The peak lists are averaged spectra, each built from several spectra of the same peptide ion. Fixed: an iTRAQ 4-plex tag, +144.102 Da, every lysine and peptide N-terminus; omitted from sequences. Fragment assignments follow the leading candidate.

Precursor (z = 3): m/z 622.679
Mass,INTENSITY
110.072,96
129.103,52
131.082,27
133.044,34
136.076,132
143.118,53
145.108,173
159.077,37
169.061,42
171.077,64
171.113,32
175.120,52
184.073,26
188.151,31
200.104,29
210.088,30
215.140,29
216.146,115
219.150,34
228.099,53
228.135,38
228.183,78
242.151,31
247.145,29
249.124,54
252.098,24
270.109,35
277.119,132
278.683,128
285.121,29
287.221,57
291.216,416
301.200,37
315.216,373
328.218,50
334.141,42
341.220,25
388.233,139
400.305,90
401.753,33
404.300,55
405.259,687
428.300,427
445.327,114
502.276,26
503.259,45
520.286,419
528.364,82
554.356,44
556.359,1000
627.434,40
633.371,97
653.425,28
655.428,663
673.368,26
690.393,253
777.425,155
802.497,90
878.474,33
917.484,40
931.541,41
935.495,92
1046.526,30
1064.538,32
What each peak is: [(131.082, "internal GT-CO"), (143.118, "internal GI-CO"), (145.108, "tag ion"), (159.077, "internal GT"), (171.113, "internal GI"), (188.151, "a1"), (216.146, "b1"), (219.150, "internal VF-CO"), (228.135, "internal QV"), (242.151, "internal IQ"), (247.145, "internal VF"), (249.124, "internal FE-CO"), (277.119, "internal FE"), (287.221, "a2"), (291.216, "y1"), (315.216, "b2"), (334.141, "internal FEG"), (341.220, "internal VIQ"), (388.233, "y2-NH3"), (400.305, "a3"), (405.259, "y2"), (428.300, "b3"), (502.276, "y3-H2O"), (503.259, "y3-NH3"), (520.286, "y3"), (528.364, "a4"), (556.359, "b4"), (627.434, "a5"), (633.371, "y4"), (655.428, "b5"), (673.368, "y5-NH3"), (690.393, "y5"), (777.425, "y6"), (802.497, "b6"), (878.474, "y7"), (917.484, "y8-H2O"), (931.541, "b7"), (935.495, "y8"), (1046.526, "y9-H2O"), (1064.538, "y9")]
Best match: AVIQVFEGTSGIDNK
How sure: firm
Also possible: none
Cleavages seen: 14 of 14
Residues whose order the peaks leave open: none

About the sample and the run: The sample comes from Plasmodium falciparum. The method of fragmentation was HCD.